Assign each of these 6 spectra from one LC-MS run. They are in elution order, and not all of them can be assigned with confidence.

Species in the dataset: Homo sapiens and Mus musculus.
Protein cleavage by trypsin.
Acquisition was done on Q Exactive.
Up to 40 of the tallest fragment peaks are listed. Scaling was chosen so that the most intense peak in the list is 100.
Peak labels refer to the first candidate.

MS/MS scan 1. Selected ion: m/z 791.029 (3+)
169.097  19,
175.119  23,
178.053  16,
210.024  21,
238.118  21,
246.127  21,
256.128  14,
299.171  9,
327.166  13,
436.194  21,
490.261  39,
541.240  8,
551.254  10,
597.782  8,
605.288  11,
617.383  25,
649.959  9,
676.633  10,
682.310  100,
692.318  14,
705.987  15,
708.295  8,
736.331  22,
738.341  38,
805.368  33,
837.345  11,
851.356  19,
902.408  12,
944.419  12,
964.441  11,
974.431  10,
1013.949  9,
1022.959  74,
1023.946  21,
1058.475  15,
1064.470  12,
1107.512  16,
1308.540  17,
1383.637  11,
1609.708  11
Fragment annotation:
- y1, 175.119
- y4, 490.261
- y5, 605.288
- y6, 736.331
- y7, 851.356
- y8, 964.441
- y9²⁺, 551.254
- y13, 1383.637
- y13²⁺, 692.318
- y15²⁺, 805.368
- y17²⁺, 902.408
- y19²⁺, 974.431
- y20²⁺, 1022.959
- y21²⁺, 1058.475
- y21³⁺, 705.987
- y22³⁺, 738.341
- b3, 256.128
- b4, 327.166
- y20-H2O²⁺, 1013.949
- b3-H2O, 238.118
- a4, 299.171
- internal PA, 169.097
- internal PGSGH, 436.194
Candidates, best first: {"ASPAPGSGHPEGPGAHLDMN[+0.9840]SLDR": "98%"}

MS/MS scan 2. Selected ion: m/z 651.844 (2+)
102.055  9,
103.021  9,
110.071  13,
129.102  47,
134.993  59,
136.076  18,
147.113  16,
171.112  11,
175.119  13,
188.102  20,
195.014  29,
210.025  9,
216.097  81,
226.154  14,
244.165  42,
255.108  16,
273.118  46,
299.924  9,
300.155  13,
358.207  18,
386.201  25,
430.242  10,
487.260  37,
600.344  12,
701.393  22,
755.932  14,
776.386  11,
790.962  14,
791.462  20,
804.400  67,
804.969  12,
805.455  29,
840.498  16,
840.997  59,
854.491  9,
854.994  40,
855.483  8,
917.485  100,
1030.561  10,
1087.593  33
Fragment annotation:
- y1, 175.119
- y4, 430.242
- y5, 487.260
- y6, 600.344
- y7, 701.393
- y8, 804.400
- y9, 917.485
- y10, 1030.561
- y11, 1087.593
- b2, 216.097
- b3, 273.118
- b4, 386.201
- b3-H2O, 255.108
- a2, 188.102
- a4, 358.207
- internal GI, 171.112
Candidates, best first: {"NTGIICTIGPASR": "99%"}

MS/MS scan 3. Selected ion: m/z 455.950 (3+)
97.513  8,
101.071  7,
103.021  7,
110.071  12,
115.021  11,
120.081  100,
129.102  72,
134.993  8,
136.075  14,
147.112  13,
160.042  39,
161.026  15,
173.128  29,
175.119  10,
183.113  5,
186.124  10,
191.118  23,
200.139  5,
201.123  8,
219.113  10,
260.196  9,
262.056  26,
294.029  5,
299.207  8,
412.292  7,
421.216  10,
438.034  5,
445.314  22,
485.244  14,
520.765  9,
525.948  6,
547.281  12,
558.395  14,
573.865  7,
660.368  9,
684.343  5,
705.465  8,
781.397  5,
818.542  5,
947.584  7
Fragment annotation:
- y1, 147.112
- y2, 260.196
- y4, 445.314
- y5, 558.395
- y6, 705.465
- y7, 818.542
- y8, 947.584
- y10²⁺, 573.865
- b2, 219.113
- b5, 547.281
- b6, 660.368
- y1-H2O, 129.102
- a2, 191.118
- internal GK, 186.124
- internal AK, 200.139
- internal LGK, 299.207
- internal LGKI, 412.292
- imm F, 120.081
Candidates, best first: {"AFAKELFLGKIK picked at isotope +1": "99%"}

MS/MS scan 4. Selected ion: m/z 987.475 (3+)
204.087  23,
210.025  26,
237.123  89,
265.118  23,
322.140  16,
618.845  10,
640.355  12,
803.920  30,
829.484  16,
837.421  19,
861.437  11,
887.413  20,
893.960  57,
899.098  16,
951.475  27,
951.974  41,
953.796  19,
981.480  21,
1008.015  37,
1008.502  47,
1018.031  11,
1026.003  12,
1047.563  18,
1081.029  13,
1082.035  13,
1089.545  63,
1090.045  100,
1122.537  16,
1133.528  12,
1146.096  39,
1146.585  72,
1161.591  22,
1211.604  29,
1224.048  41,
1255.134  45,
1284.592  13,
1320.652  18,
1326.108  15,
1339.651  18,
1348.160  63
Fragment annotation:
- y8, 829.484
- y10, 1047.563
- y11, 1161.591
- y16²⁺, 893.960
- y17²⁺, 951.475
- y18²⁺, 1008.015
- y19²⁺, 1089.545
- y20²⁺, 1146.096
- y21²⁺, 1211.604
- y22²⁺, 1255.134
- y24²⁺, 1348.160
- b2, 265.118
- b3, 322.140
- y19-NH3²⁺, 1081.029
- y24-NH3²⁺, 1339.651
- a2, 237.123
- prec-NH3³⁺, 981.480
- y17²⁺ isotope, 951.974
- y19²⁺ isotope, 1090.045
Candidates, best first: {"TYGESMLYLDGQRHFNSMSGPATLRK picked at isotope +1": "90%"}

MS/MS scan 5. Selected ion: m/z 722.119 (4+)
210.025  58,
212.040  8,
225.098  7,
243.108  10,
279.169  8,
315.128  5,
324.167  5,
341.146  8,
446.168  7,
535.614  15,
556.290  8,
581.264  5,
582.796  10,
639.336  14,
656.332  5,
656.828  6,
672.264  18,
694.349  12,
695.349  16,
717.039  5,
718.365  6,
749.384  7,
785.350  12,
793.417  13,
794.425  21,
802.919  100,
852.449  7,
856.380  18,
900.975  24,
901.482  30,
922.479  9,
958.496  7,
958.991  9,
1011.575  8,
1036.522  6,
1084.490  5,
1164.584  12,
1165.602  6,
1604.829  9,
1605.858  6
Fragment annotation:
- y6, 749.384
- y14, 1604.829
- y14²⁺, 802.919
- y14³⁺, 535.614
- y15²⁺, 852.449
- y16²⁺, 900.975
- y17²⁺, 958.496
- y17³⁺, 639.336
- b5, 446.168
- b7, 672.264
- b8, 785.350
- b9, 856.380
- b11, 1084.490
- internal QDA, 315.128
- internal PQD, 341.146
- y16²⁺ isotope, 901.482
- y17²⁺ isotope, 958.991
Candidates, best first: {"MGGEAPELALDPVPQDASTKKLSEC[+57.0215]LK picked at isotope +1": "90%"}

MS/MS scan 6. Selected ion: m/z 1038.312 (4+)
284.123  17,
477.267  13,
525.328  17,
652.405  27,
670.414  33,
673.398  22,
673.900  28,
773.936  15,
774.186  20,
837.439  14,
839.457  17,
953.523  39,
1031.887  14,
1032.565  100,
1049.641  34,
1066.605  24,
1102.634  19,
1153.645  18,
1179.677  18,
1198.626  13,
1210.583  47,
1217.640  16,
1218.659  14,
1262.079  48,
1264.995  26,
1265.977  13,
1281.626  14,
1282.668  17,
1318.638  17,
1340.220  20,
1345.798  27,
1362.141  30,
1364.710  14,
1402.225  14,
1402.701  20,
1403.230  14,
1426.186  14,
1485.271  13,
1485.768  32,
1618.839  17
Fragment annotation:
- y9, 1049.641
- y9²⁺, 525.328
- y12, 1345.798
- y12²⁺, 673.398
- y20²⁺, 1153.645
- y25²⁺, 1485.271
- b6, 670.414
- b9, 953.523
- b9²⁺, 477.267
- b10, 1066.605
- b11, 1179.677
- b24²⁺, 1402.225
- b6-H2O, 652.405
- internal PAD, 284.123
- y12²⁺ isotope, 673.900
- y25²⁺ isotope, 1485.768
Candidates, best first: {"ILDKSLPADILYEDQQC[+57.0215]LVFRDVAPQAPVHFLVIPK picked at isotope +2": "50%"}